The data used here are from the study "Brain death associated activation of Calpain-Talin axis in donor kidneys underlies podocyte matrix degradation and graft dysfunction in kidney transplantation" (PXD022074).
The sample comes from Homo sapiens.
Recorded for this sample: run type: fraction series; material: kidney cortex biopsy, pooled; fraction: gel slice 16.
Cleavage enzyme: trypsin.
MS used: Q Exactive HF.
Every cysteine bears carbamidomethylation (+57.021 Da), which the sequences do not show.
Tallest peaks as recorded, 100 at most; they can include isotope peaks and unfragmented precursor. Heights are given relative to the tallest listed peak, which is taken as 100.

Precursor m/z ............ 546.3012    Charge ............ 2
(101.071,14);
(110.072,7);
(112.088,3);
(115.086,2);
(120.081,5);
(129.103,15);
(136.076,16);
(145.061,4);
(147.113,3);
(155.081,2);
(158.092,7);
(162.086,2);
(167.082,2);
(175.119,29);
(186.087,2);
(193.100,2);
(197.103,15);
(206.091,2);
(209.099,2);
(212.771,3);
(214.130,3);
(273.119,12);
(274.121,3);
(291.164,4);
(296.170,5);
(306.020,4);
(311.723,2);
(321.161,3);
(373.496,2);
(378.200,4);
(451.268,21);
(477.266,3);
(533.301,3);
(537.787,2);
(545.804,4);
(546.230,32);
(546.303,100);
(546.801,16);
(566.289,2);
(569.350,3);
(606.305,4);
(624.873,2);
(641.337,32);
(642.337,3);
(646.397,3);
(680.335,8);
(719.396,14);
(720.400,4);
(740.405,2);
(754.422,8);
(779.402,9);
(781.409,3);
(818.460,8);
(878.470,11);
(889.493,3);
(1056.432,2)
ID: GRVVNDLYR
Reliability: 99%
Monoisotopic mass: 1090.5883 Da | Precursor error: -0.5 ppm | Share of listed intensity explained: 61% | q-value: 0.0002 | Species: Homo sapiens | Order not shown by the fragments: G1-R2
Peak assignments: R-17 immonium = 112.088 | Y immonium = 136.076 | y1-17 = 158.092 | y1 = 175.119 | b2-17 = 197.103 | b2 = 214.130 | b3-17 = 296.170 | y2-17 = 321.161 | y3 = 451.268 | precursor-17^2 = 537.787 | precursor^2 = 546.303 | precursor^2+i = 546.801 | y4 = 566.289 | b6 = 641.337 | b6+i = 642.337 | y5 = 680.335 | b7 = 754.422 | y6 = 779.402 | y7 = 878.470